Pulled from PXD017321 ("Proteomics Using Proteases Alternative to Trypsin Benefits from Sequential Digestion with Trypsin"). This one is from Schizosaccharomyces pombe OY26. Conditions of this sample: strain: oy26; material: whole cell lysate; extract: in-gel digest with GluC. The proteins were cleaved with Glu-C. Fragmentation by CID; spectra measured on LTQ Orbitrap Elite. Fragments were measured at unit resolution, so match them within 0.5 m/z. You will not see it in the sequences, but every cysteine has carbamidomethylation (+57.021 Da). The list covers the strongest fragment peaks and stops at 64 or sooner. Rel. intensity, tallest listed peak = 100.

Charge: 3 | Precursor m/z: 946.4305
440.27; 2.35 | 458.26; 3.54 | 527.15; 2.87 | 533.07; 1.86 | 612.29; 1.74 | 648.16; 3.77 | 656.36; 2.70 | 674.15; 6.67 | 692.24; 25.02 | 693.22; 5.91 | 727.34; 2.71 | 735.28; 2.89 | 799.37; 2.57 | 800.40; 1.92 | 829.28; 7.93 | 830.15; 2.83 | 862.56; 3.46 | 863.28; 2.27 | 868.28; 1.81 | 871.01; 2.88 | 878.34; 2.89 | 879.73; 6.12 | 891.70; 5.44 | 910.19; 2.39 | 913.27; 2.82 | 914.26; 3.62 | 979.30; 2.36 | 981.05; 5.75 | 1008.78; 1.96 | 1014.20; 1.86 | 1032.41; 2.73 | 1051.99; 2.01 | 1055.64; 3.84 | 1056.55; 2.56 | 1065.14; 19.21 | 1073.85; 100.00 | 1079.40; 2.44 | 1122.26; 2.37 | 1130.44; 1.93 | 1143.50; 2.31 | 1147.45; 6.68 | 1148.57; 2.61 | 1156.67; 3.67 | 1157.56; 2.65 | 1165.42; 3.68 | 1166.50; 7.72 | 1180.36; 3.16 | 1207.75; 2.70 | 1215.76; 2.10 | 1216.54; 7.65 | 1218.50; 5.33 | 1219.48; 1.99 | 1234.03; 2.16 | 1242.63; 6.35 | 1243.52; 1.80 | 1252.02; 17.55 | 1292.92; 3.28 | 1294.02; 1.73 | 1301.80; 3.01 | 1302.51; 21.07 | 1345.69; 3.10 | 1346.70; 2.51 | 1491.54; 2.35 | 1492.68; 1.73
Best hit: TSKTDDSPVTDAKPDVTSNGEPSTATSE - 0.99
Modifications: none | Theoretical neutral mass: 2836.2734 Da | Error: -1.3 ppm | Explained intensity: 62% | Bonds covered: 13 of 27 | Protein match: Protein pim1 (pim1, P28745) | Protein's organism: Schizosaccharomyces pombe | Order taken from the database: T1-D6, P8-T10, P14-V16, S18-N19, G20-E21, P22-S23, T24-T26
Marked peaks:
b21++: 1073.85
y7: 692.24
b26++: 1302.51
b21-NH3++: 1065.14
b25++ or y25-H2O++: 1252.02
b11: 1147.45
y7 M+1: 693.22
b12: 1218.50
b6: 648.16
b23++: 1165.42
y12: 1180.36
b27++: 1345.69
b7: 735.28
y9: 878.34
b10: 1032.41
b11 M+1: 1148.57
y11: 1079.40
y15: 1491.54
y21++: 1051.99
b12 M+1: 1219.48
y15 M+1: 1492.68